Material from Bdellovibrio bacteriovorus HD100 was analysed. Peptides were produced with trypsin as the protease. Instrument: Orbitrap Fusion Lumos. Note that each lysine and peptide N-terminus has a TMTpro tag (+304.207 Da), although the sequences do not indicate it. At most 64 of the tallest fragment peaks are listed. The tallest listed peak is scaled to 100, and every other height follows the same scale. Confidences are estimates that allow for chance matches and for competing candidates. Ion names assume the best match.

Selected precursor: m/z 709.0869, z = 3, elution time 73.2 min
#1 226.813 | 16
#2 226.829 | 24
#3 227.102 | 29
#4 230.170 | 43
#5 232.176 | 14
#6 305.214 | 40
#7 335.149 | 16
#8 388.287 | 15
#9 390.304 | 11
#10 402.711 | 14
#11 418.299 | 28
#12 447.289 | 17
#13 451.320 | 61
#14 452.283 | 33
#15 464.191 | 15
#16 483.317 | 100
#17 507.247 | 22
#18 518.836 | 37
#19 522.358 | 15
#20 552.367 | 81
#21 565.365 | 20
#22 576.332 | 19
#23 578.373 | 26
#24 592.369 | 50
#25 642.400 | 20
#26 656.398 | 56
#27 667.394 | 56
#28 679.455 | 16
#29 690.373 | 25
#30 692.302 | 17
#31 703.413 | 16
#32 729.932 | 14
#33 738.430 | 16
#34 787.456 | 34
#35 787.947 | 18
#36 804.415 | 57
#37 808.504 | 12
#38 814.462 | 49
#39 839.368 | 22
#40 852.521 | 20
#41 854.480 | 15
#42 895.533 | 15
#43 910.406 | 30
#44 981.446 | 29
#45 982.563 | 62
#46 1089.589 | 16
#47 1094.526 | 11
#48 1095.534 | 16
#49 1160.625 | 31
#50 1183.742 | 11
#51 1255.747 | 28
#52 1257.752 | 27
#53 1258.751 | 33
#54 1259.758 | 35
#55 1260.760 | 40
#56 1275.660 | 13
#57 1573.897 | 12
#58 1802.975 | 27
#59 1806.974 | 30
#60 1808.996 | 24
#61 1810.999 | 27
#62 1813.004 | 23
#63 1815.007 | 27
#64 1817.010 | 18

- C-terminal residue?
  K = lysine.

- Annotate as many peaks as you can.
  y_1 = 451.32, y_2 = 552.37, y_3 = 667.39, y_4 = 814.46, y_6 = 1089.59, y_7 = 1160.63, y_8 = 1275.66, y_9^2 = 854.48, b_1 = 418.30, b_3^2 = 483.32, b_4^2 = 518.84, b_5 = 1183.74, b_5^2 = 592.37, b_6^2 = 656.40, b_7^2 = 729.93, b_8 = 1573.90, a_1 = 390.30, parent-NH3^3 = 703.41, cleaved tag = 305.21

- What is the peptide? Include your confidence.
  * LKDAFQFDTK: confident, 99%

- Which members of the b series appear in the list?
  b1, b3, b4, b5, b6, b7 and b8.